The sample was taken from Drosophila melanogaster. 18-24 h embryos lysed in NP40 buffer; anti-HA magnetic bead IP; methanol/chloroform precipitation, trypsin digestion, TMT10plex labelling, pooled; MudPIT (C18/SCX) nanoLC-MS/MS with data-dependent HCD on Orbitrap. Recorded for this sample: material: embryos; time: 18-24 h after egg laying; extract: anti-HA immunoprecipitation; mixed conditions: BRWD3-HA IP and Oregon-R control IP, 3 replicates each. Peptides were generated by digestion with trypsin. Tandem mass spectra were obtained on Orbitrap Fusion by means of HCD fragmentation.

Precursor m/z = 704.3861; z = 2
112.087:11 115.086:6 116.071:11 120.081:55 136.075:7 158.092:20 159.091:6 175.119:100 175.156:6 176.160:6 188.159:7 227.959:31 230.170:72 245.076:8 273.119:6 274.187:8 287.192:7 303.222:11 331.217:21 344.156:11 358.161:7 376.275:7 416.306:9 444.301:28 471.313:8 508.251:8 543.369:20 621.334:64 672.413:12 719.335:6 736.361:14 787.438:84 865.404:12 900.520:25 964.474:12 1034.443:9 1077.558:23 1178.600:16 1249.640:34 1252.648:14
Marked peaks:
m/z 112.09: Imm-R-17
m/z 120.08: Imm-F
m/z 158.09: y1-17
m/z 175.12: y1
m/z 230.17: intact tag
m/z 245.08: int. ED
m/z 273.12: y2-17
m/z 303.22: a1
m/z 331.22: b1
m/z 344.16: y3-17
m/z 358.16: int. EDL
m/z 416.31: a2
m/z 444.30: b2
m/z 508.25: y4
m/z 543.37: b3
m/z 621.33: y5
m/z 672.41: b4
m/z 719.34: y6-17
m/z 736.36: y6
m/z 787.44: b5
m/z 865.40: y7
m/z 900.52: b6
m/z 964.47: y8
m/z 1077.56: y9
ID: (tmt)-TLVEDLFADR
Confidence: 99%
Also possible: none
Mods: a TMT 6/10/11-plex tag on the N-terminus
Formula: C60[13C]4H103N14[15N]O20
Calculated mass: 1406.7608 Da
Error: -2.3 ppm
Backbone bonds with an ion: 7 of 9
From protein: U5 small nuclear ribonucleoprotein 200 kDa helicase (Brr2, Q9VUV9)
Protein positions: 795-804
Protein's organism: Drosophila melanogaster